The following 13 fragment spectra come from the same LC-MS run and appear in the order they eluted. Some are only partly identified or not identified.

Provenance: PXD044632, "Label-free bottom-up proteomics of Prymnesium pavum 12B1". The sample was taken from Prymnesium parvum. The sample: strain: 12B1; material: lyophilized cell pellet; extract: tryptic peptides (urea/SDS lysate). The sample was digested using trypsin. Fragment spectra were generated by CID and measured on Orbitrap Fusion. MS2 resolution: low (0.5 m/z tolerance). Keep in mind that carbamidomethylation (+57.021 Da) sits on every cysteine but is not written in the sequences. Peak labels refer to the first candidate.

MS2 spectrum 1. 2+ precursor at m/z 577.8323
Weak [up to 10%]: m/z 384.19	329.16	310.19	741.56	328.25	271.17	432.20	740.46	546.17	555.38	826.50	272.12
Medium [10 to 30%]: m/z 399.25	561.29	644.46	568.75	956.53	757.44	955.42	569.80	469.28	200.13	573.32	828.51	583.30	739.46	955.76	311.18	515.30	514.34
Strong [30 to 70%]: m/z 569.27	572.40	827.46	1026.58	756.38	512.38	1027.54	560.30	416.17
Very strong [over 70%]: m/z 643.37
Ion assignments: b2+ (200.13); b3-H2O+ (310.19); b3-NH3+ or y3-H2O+ (311.18); b3+ (328.25); y3+ (329.16); b4+ (399.25); y4+ (416.17); b5+ (512.38); y5+ (515.30); precursor-H2O++ (569.27); y6+ (572.40); y6+ M+1 (573.32); b6+ (583.30); y7+ (643.37); y7+ M+1 (644.46); b8+ (739.46); y8+ (756.38); y8+ M+1 (757.44); b9+ (826.50); y9+ (827.46); y9+ M+1 (828.51); y10+ (955.42); y11+ (1026.58); y11+ M+1 (1027.54)
ID: KAQAIAGVSGPR - 99%
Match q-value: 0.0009
Taxon: Prymnesium parvum
Order not fixed by the main ion series: G10-R12

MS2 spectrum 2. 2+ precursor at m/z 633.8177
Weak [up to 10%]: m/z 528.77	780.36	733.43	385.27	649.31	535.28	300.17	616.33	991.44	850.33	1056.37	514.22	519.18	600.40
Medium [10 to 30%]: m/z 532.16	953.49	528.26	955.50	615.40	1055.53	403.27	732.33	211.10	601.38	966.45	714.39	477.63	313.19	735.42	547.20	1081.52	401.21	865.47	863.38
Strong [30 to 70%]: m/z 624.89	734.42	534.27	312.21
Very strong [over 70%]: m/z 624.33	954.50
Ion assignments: b3+ (300.17); y3-H2O+ (385.27); b4+ (401.21); y3+ (403.27); b5-H2O+ (514.22); b5+ (532.16); y4+ (534.27); y4+ M+1 (535.28); b6-H2O+ or y5-H2O+ (615.40); precursor-H2O++ (624.33); b7-H2O+ (714.39); b7+ (732.33); b7+ M+1 (733.43); y6+ (734.42); y6+ M+1 (735.42); b8+ (863.38); y7+ (865.47); y8+ (966.45); b9+ (991.44); y9+ (1081.52)
ID: LADTMTVMQQK with an M+1 precursor - 90%
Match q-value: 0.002
Taxon: Prymnesium parvum
Order not fixed by the main ion series: L1-A2, T6-V7, Q10-K11

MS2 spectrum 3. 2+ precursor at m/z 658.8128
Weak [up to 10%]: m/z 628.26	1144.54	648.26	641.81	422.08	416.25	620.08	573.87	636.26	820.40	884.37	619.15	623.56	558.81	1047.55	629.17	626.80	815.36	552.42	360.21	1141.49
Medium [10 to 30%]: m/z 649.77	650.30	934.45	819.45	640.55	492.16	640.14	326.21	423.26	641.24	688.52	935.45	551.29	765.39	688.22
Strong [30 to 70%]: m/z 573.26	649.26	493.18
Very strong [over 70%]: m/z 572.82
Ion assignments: y3+ (423.26); y4+ (551.29); y4+ M+1 (552.42); y9++ (572.82); b6+ (628.26); b6+ M+1 (629.17); precursor-H2O++ (649.26); y5+ (688.52); b7+ (765.39); y6+ (819.45); y6+ M+1 (820.40); y7+ (934.45); y7+ M+1 (935.45); y8+ (1047.55); b10+ (1141.49); y9+ (1144.54)
ID: GNPLDMHQFTR with an M+1 precursor - 99%
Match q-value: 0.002
Taxon: Prymnesium parvum
Order not fixed by the main ion series: G1-N2, F9-T10

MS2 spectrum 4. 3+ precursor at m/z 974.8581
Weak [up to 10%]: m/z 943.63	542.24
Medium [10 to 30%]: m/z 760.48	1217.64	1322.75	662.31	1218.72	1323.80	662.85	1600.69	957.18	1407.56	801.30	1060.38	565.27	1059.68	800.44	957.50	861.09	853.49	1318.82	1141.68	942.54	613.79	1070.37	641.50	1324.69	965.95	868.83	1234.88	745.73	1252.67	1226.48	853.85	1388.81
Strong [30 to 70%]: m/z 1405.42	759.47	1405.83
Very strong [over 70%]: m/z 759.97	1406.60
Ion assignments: b6+ (542.24); b7+ (641.50); b16++ (662.31); b18++ (759.97); y15++ (800.44); y19++ (942.54); y9+ (1059.68); y22++ (1070.37); y11+ (1217.64); y11+ M+1 (1218.72); b16+ (1322.75); b16+ M+1 (1323.80)
ID: KGVVASVAASAPAAAAPVSVGTPTTEEQAKR with an M+1 precursor - 90%
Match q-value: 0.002
Taxon: Prymnesium parvum
Order not fixed by the main ion series: K1-S6, S10-P12, P17-V18, S19-V20, G21-T22, P23-R31

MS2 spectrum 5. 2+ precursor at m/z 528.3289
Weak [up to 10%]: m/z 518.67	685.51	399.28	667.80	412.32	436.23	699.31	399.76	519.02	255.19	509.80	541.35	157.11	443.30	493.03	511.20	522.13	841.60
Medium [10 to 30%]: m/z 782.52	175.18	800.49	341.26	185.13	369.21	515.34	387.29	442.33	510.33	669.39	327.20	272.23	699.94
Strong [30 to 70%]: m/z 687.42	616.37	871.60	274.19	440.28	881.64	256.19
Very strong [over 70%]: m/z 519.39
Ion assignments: y1+ (175.18); b2+ (185.13); b3+ (256.19); y2+ (274.19); a4+ (341.26); b4+ (369.21); y3+ (387.29); a5+ (412.32); y8++ (436.23); b5+ (440.28); y4+ (515.34); precursor-H2O++ (519.39); b6+ (541.35); y5+ (616.37); b7+ (669.39); y6+ (687.42); b8+ (782.52); y7+ (800.49); y8+ (871.60); b9+ (881.64)
ID: IAALATQLVR - 99%
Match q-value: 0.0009
Taxon: Prymnesium parvum
Order not fixed by the main ion series: I1-A2

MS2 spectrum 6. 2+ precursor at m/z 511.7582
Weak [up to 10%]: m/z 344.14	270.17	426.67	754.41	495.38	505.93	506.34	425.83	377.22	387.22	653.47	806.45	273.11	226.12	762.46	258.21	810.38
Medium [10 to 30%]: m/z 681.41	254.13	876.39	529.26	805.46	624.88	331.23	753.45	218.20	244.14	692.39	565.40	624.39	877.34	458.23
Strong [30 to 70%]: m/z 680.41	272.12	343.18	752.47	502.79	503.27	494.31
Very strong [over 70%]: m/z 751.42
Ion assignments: y2+ (218.20); a3+ (244.14); b3-H2O+ (254.13); b3+ (272.12); y3+ (331.23); b4+ (343.18); y8++ (425.83); b5+ (458.23); y4+ (494.31); y4+ M+1 (495.38); precursor-H2O++ (502.79); b6+ (529.26); y5+ (565.40); y6+ (680.41); y6+ M+1 (681.41); b7+ (692.39); y7+ (751.42); y7+ M+1 (752.47); b8+ (805.46); b8+ M+1 (806.45); b9+ (876.39); b9+ M+1 (877.34)
ID: [Formyl]-GSVADAYLAK - 90%
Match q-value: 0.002
Taxon: Prymnesium parvum
Order not fixed by the main ion series: G1-S2

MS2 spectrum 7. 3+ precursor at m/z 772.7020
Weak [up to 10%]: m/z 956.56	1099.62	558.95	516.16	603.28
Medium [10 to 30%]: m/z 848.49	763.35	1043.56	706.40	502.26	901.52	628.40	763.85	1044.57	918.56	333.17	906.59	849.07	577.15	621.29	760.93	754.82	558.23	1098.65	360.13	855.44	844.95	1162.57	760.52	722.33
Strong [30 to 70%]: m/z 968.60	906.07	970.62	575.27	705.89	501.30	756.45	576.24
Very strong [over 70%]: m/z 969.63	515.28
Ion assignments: nothing assigned
ID: unidentified

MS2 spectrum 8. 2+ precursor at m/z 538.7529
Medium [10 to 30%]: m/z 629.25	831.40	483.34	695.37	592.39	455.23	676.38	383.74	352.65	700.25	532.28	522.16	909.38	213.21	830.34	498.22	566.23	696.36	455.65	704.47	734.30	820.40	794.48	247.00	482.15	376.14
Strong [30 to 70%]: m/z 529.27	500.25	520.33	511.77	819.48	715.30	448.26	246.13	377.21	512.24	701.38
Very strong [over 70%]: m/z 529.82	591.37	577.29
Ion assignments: y2+ (246.13); y3+ (377.21); y4+ (448.26); b5-H2O+ (482.15); b5+ (500.25); precursor-H2O++ (529.82); y5+ (577.29); b6+ (629.25); y6+ (676.38); b7+ (700.25); y8+ (820.40); b8+ (831.40)
ID: [Formyl]-IDSGVEAMAR - 80%

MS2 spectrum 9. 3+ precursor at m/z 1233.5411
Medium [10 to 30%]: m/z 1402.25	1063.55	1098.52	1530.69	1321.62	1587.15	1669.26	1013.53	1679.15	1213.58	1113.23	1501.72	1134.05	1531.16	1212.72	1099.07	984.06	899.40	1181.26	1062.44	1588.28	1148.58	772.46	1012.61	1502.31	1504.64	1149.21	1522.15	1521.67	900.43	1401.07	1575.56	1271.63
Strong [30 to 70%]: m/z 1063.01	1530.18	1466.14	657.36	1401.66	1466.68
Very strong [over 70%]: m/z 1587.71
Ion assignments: y6+ (657.36); y7+ (772.46); y18++ (984.06); y9+ (1013.53); y20++ (1063.01); y21++ (1098.52); y31+++ (1113.23); y22++ (1134.05); y33+++ (1181.26); y11+ (1213.58); y25++ (1321.62); y26++ (1401.66); y27++ (1466.14); y28++ (1501.72); y29++ (1530.18); y30++ (1587.15); b32++ or y16+ (1679.15)
ID: ASGFYNGAECTCNAAGTCQSAGHISIIQN[Deamidated]GWAPAR - 90%
Taxon: Prymnesium parvum
Order not fixed by the main ion series: A1-S2, G3-F4, T11-N13, G16-T17, C18-I24, S25-I26, I27-Q28, G30-R35

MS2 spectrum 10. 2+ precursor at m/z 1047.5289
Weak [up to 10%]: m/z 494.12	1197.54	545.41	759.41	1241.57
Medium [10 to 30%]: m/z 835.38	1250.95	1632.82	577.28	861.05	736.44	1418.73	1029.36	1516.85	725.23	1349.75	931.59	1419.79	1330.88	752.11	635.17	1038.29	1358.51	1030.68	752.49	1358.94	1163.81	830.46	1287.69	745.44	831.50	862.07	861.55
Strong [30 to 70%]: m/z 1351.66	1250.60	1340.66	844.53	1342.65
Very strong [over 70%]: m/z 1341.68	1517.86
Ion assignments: y4+ (494.12); b6+ (577.28); y7+ (736.44); b8+ (745.44); y15++ (759.41); y8+ (835.38); b9+ (844.53); b10+ or y9-NH3+ (931.59); y11+ (1163.81); b13-H2O+ (1241.57); y12+ (1250.60); b14-H2O+ (1340.66); b14-NH3+ (1341.68); b14-NH3+ M+1 (1342.65); y13+ (1349.75); b14+ (1358.51); y15+ (1517.86); y16+ (1632.82)
ID: AAVGYDPAVSNTIVNGATFAR - 90%
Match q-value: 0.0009
Taxon: Prymnesium parvum
Termini: one end was not made by the enzyme
Order not fixed by the main ion series: A1-Y5, P7-A8, N11-I13, N15-A17, T18-R21

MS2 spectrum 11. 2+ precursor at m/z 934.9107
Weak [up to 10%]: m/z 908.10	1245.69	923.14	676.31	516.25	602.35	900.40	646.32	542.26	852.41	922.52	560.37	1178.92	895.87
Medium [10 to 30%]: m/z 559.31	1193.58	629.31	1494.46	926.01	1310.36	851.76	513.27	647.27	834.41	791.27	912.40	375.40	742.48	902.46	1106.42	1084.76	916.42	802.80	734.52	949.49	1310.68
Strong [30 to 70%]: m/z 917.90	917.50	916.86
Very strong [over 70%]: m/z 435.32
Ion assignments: b5+ (513.27); y6-NH3+ (542.26); y6+ (559.31); y6+ M+1 (560.37); b6+ (676.31); b7+ (791.27); y9+ (834.41); b8-H2O+ (902.46); precursor-H2O++ (926.01); y10+ (949.49); b10+ (1106.42); y12+ (1193.58); b12+ (1310.36)
ID: [Formyl]-VVDNGYDEDAGFAINGGK - 40%

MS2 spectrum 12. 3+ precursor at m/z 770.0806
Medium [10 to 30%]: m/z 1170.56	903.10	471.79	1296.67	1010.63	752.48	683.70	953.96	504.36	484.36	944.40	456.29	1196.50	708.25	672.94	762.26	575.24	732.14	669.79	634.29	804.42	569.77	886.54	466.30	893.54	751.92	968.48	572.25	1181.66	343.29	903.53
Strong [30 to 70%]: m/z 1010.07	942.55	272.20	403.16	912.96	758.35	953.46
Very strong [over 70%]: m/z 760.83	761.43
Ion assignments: y9++ (471.79); y11++ (569.77); b12++ or y12++ (634.29); b13++ or y20-H2O+++ (683.70); y9+ (942.55); b18++ (953.46); b11+ (1170.56)
ID: [Formyl]-LTVDAAANKEEPVPTVQIIGSK - 30%

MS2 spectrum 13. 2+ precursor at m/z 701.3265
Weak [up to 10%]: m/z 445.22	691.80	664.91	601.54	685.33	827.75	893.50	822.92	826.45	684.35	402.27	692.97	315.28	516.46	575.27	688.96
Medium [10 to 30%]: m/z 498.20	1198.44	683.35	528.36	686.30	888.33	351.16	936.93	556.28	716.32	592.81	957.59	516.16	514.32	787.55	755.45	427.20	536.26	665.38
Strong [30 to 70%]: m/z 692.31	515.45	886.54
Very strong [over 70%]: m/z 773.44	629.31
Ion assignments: y3+ (351.16); b4-H2O+ (427.20); b4+ (445.22); b5-H2O+ (498.20); y4+ (514.32); b5+ (516.16); b6+ (629.31); b7+ (686.30); precursor-H2O++ (692.31); y6+ (716.32); y7+ (773.44); y8+ (886.54); b9+ (888.33); y9+ (957.59); b11+ (1198.44)
ID: [Formyl]-VDTTAIGDSYFGK - 90%
Taxon: Prymnesium parvum
Order not fixed by the main ion series: V1-T4, D8-S9, G12-K13